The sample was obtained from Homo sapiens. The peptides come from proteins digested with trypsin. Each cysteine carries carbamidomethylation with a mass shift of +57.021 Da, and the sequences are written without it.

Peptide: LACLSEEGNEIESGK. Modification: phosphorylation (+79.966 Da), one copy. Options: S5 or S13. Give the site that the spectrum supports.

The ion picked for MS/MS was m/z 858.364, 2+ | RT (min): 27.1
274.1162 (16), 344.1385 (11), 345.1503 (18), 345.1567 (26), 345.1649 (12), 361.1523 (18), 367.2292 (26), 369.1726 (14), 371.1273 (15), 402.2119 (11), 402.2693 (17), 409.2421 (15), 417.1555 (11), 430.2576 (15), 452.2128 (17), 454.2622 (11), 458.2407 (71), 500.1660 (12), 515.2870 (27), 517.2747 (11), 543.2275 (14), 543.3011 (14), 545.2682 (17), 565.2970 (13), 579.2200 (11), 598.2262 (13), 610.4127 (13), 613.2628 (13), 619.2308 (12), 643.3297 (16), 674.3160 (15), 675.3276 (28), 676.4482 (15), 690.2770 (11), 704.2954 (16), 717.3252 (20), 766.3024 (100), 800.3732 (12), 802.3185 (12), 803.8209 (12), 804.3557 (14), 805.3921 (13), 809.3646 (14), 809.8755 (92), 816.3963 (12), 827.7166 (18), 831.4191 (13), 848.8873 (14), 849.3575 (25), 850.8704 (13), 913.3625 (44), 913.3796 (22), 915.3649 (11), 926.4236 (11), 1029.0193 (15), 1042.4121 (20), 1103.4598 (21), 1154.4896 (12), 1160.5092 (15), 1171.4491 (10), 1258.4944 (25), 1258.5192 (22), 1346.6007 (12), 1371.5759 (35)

The modification is located at S13, i.e. LACLSEEGNEIES[Phospho]GK. Compatible with y8 at 913.3625, y9 at 1042.4121 and b10 at 1103.4598: S13. Not compatible: S5.

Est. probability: 99%
Assignments: 766.3024 = y13++, 458.2407 = b4, 913.3625 = y8, 1371.5759 = y12, 515.2870 = y5-H3PO4, 345.1567 = b3, 849.3575 = precursor-H2O++, 1258.4944 = y11, 1103.4598 = b10, 717.3252 = y13-H3PO4++, 1042.4121 = y9, 361.1523 = internal CLS, 545.2682 = b5, 371.1273 = y3, 1160.5092 = y11-H3PO4, 674.3160 = b6, 809.3646 = precursor-H3PO4++, 613.2628 = y5, 500.1660 = y4, 517.2747 = a5, 1171.4491 = y10